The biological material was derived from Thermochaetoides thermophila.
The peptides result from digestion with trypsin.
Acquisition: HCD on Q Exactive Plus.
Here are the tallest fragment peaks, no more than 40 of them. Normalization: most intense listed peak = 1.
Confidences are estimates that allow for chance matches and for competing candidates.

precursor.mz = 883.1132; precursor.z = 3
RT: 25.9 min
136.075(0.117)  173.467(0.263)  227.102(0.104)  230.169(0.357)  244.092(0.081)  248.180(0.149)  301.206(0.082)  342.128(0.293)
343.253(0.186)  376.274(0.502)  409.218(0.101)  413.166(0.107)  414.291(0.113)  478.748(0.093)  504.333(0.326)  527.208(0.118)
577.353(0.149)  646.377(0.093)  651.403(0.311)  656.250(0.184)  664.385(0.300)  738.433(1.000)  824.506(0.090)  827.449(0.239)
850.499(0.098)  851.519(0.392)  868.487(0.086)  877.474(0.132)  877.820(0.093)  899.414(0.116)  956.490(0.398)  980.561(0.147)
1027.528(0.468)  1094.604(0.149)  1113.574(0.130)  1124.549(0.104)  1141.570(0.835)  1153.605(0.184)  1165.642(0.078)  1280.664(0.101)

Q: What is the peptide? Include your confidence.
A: [+229.1629]-AIYSYEANPEDANEISFQK[+229.1629]
Estimated probability: 99%

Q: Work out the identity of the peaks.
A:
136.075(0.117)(Imm-Y)  173.467(0.263)(none)  227.102(0.104)(int(PE))  230.169(0.357)(intact tag)  244.092(0.081)(int(NE))  248.180(0.149)(none)  301.206(0.082)(b1)  342.128(0.293)(int(PED))
343.253(0.186)(none)  376.274(0.502)(y1)  409.218(0.101)(none)  413.166(0.107)(int(PEDA))  414.291(0.113)(b2)  478.748(0.093)(none)  504.333(0.326)(y2)  527.208(0.118)(int(PEDAN))
577.353(0.149)(b3)  646.377(0.093)(b4-H2O)  651.403(0.311)(y3)  656.250(0.184)(int(PEDANE))  664.385(0.300)(b4)  738.433(1.000)(y4)  824.506(0.090)(none)  827.449(0.239)(b5)
850.499(0.098)(none)  851.519(0.392)(y5)  868.487(0.086)(none)  877.474(0.132)(none)  877.820(0.093)(none)  899.414(0.116)(none)  956.490(0.398)(b6)  980.561(0.147)(y6)
1027.528(0.468)(b7)  1094.604(0.149)(y7)  1113.574(0.130)(a8)  1124.549(0.104)(b8-NH3)  1141.570(0.835)(b8)  1153.605(0.184)(none)  1165.642(0.078)(y8)  1280.664(0.101)(y9)

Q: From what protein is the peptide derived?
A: SH3 domain-containing protein (CTHT_0010590, G0S0M9, Chaetomium thermophilum), residues 221 to 239.

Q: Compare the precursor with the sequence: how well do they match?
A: The computed m/z is 883.1146; the error is therefore -1.6 ppm.